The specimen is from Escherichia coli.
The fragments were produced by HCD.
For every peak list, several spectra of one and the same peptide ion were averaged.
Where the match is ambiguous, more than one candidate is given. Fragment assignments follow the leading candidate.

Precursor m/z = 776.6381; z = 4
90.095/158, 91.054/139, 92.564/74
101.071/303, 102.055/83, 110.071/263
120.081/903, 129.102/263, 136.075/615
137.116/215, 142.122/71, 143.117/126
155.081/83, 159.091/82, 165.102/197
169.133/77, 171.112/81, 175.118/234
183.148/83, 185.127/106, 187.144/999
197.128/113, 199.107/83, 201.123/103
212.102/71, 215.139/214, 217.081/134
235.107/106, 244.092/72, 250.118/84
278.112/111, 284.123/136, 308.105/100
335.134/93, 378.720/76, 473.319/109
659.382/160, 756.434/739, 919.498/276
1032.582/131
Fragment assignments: 101.071 is imm Q | 102.055 is imm E | 120.081 is imm F | 136.075 is imm Y | 143.117 is int(LG-CO) | 155.081 is int(PG) | 171.112 is int(LG) | 175.118 is y1 | 187.144 is a2 | 197.128 is b2-H2O | 215.139 is b2 | 244.092 is int(QD) | 284.123 is int(PGE) | 308.105 is int(FC[Carbamidomethyl]) | 378.720 is y7 2+ | 473.319 is y4 | 659.382 is y6 | 756.434 is y7 | 919.498 is y8 | 1032.582 is y9
Top hit: TIFC[Carbamidomethyl]TFLQREAEGQDFQLYPGELGKR - 90%
Mods: carbamidomethylation on C4 | Protein's organism: Escherichia coli